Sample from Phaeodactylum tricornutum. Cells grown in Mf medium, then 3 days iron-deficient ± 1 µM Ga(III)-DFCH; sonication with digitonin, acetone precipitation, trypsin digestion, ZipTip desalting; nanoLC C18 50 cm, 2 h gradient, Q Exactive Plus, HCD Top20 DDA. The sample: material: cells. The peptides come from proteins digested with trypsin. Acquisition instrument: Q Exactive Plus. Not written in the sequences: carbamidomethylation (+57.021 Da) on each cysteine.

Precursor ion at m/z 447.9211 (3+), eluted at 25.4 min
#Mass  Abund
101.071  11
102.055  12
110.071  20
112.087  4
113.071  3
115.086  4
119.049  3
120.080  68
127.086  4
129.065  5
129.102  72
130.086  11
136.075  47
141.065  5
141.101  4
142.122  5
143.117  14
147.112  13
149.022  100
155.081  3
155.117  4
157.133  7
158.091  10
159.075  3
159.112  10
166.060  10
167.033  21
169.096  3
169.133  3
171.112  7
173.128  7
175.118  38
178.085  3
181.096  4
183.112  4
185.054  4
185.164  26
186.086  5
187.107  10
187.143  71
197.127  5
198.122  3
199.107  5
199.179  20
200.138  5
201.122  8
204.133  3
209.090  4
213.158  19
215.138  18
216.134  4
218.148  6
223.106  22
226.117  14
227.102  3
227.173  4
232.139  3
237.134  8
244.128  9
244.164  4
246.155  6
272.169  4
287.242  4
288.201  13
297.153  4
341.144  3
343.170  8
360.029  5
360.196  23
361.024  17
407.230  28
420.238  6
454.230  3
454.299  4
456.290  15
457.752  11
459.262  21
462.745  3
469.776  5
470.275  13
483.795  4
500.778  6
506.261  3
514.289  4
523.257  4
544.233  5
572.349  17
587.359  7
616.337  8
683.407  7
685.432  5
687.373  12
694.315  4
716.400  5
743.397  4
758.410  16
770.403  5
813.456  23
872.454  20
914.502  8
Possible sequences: {"ILDKNADLVNAR": "99%"}
PTMs: none; Theoretical neutral mass: 1340.7412 Da; Precursor mass error: +0.2 ppm; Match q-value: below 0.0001; Precursor neutral mass: 1340.741 Da
Fragment annotation: 112.09 is imm. R-NH3 | 158.09 is y1-NH3 | 175.12 is y1 | 199.18 is a2 | 227.17 is b2 | 246.16 is y2 | 343.17 is y3-NH3 | 360.20 is y3 | 459.26 is y4 | 500.78 is y9(2+) | 572.35 is y5 | 687.37 is y6 | 758.41 is y7 | 770.40 is b7 | 872.45 is y8